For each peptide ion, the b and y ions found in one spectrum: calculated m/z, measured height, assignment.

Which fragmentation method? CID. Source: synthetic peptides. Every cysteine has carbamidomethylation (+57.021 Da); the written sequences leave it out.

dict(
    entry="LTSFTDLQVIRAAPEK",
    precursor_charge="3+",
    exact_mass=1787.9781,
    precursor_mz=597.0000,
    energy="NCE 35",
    mz=np.array([787.930,670.880,671.383,744.414,838.454,620.356,562.843,215.139,506.301,187.108,442.272,392.737,373.208,515.282,550.287,665.314,449.239,336.195,637.859,778.398,883.536,444.245,1005.525,276.155,906.457,302.171,258.145,821.944,784.468,1011.595,1416.785,1239.706,1274.710]),
    intensity=np.array([999,160,160,109,102,58,58,46,17,16,10,10,9,6,6,6,6,5,4,3,3,3,2,2,2,1,1,1,1,1,1,1,1]),
    assignment=["y14^2","y12^2","y6","y13^2","y15^2","y11^2","y10^2","b2","y9^2","y3^2","y8^2","y7^2","y3","y5","b5","b6","b4","y6^2","b11^2","b7","y8","y4","b9","y2","b8","b3","y5^2","b15^2","y7","y9","b13","y11","b11"]
)

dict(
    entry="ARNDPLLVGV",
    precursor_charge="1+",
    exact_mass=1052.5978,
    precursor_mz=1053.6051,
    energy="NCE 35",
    mz=np.array([457.215,936.526,879.505,780.436,342.188,667.352,597.397,554.268,982.568,826.467,712.424,500.344]),
    intensity=np.array([999,69,53,52,28,17,14,4,4,1,1,1]),
    assignment=["b4","b9","b8","b7","b3","b6","y6","b5","y9","y8","y7","y5"]
)

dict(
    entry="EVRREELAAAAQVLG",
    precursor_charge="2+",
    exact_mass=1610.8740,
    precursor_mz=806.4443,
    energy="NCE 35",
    mz=np.array([741.923,662.852,768.928,712.386,598.823,541.320,563.304,670.363,527.786,983.527,1227.669,912.490,799.406,492.267,385.219,1054.564,614.338,629.362,1196.638,487.287,558.325,416.250,942.525,1125.601,1324.697,700.399,288.192,813.483,1071.568,1383.770,1423.765]),
    intensity=np.array([999,723,529,426,168,121,101,51,42,33,27,27,26,23,22,21,18,16,15,12,11,11,10,8,7,7,6,5,5,2,2]),
    assignment=["y14^2","b12^2","b14^2","b13^2","b11^2","b4","b10^2","b5","b9^2","b8","y12","b7","b6","b8^2","b3","b9","y12^2","y7","b11","y5","y6","y4","y10","b10","b12","y8","y3","y9","y11","y13","b13"]
)

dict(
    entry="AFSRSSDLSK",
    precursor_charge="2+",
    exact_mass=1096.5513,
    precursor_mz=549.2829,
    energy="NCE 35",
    mz=np.array([751.337,347.229,951.453,864.421,234.145,462.246,462.256,513.764,636.310,636.320,879.453,476.230,440.230,432.714,376.172,219.113,792.421,306.145,1026.521,275.143,275.148,549.278,549.288]),
    intensity=np.array([999,468,371,307,130,124,124,122,82,82,72,62,50,45,22,19,15,11,6,4,4,1,1]),
    assignment=["b7","y3","b9","b8","y2","b4","y4","y9^2","b6","y6","y8","b9^2","y8^2","b8^2","b7^2","b2","y7","b3","y9","b5^2","y5^2","b5","y5"]
)

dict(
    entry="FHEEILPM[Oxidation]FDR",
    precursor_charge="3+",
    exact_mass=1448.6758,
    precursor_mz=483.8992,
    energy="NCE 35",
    mz=np.array([341.155,769.388,681.302,385.198,656.304,397.697,437.214,584.250,507.242,433.724,543.220,328.656,651.811,175.119,638.289,583.282,285.135,454.239,290.146,414.177,794.387,219.111,272.114,292.628,1013.476,866.441]),
    intensity=np.array([999,340,334,205,183,44,26,23,16,13,10,7,7,7,5,5,4,4,4,4,3,2,1,1,1,1]),
    assignment=["y5^2","b6","y5","b6^2","b5","y6^2","y3","y4","b8^2","b7^2","b4","b5^2","y10^2","y1","b10^2","y9^2","b2","y7^2","y2","b3","y6","y3^2","b4^2","y4^2","b8","b7"]
)

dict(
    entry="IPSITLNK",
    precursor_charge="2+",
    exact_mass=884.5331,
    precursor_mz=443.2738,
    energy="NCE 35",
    mz=np.array([386.732,675.404,772.456,211.144,475.287,588.372,298.176,739.435,411.260,512.308,374.240,338.205,261.156,625.392,147.113,294.689]),
    intensity=np.array([999,243,209,82,54,25,14,10,10,9,8,7,5,5,4,1]),
    assignment=["y7^2","y6","y7","b2","y4","y5","b3","b7","b4","b5","y3","y6^2","y2","b6","y1","y5^2"]
)

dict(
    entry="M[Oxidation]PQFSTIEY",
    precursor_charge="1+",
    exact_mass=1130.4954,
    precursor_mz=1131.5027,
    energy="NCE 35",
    mz=np.array([950.429,821.386,520.222,887.415,708.302,607.254,373.154,759.356,525.255,984.467,612.288,424.208]),
    intensity=np.array([999,844,271,228,208,194,148,123,107,58,29,6]),
    assignment=["b8","b7","b4","y7","b6","b5","b3","y6","y4","y8","y5","y3"]
)

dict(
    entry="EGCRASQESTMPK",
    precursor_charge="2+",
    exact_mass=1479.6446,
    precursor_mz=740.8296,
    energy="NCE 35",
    mz=np.array([1237.494,676.308,244.166,563.286,918.373,1106.453,692.328,978.456,789.331,667.777,375.206,661.272,907.419,476.254,1005.405,503.203,503.206,459.690,574.240,647.798,619.250,553.730,820.387,567.782,395.169,347.102,1134.557,331.140,454.213,1351.609,489.732,346.668]),
    intensity=np.array([999,450,289,202,192,138,122,83,64,62,59,49,40,36,35,30,30,29,22,14,13,12,11,9,6,6,6,3,2,2,2,2]),
    assignment=["b11","y12^2","y2","y5","b8","b10","y6","y9","b7","b12^2","y3","b6","y8","y4","b9","b4","b9^2","b8^2","b5","y11^2","b11^2","b10^2","y7","y10^2","b7^2","b3","y10","b6^2","y8^2","y12","y9^2","y6^2"]
)

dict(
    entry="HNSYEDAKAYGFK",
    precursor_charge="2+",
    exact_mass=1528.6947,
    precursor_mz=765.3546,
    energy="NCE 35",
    mz=np.array([618.768,1278.600,696.825,784.435,746.274,585.303,1191.568,252.109,1392.643,899.462,1028.505,514.266,692.302,631.247,817.311,1179.506,945.406,351.203,502.204,713.398,339.141,596.288,639.804,1236.528,590.257,1016.443,1383.596,294.181,473.207,450.235,357.203,409.159]),
    intensity=np.array([999,637,625,381,376,251,248,229,203,195,194,171,163,162,134,116,110,91,75,70,64,60,59,51,45,45,38,33,19,15,9,7]),
    assignment=["b11^2","y11","y12^2","y7","b6","y5","y10","b2","y12","y8","y9","y4","b12^2","b5","b7","b10","b8","y3","b4","y6","b3","y10^2","y11^2","b11","b10^2","b9","b12","y2","b8^2","y8^2","y6^2","b7^2"]
)

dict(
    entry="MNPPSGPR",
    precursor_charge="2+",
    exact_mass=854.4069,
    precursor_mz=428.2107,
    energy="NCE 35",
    mz=np.array([305.669,610.331,246.091,513.278,343.143,362.690,724.374,416.225,329.193,175.119,272.172,257.143,681.302,527.228,584.250,440.196]),
    intensity=np.array([999,550,255,56,30,29,23,14,8,8,7,5,3,3,3,2]),
    assignment=["y6^2","y6","b2","y5","b3","y7^2","y7","y4","y3","y1","y2","y5^2","b7","b5","b6","b4"]
)

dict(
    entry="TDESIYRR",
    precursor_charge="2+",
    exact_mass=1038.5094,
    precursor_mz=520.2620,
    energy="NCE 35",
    mz=np.array([412.225,347.703,865.405,175.119,217.082,494.283,469.738,304.187,433.157,433.206,346.124,694.399,607.367,331.220,823.442,546.241,709.304,938.469]),
    intensity=np.array([999,201,53,37,30,27,21,10,10,10,9,8,7,7,4,2,1,1]),
    assignment=["y6^2","y5^2","b7","y1","b2","y3","y7^2","y4^2","b4","b7^2","b3","y5","y4","y2","y6","b5","b6","y7"]
)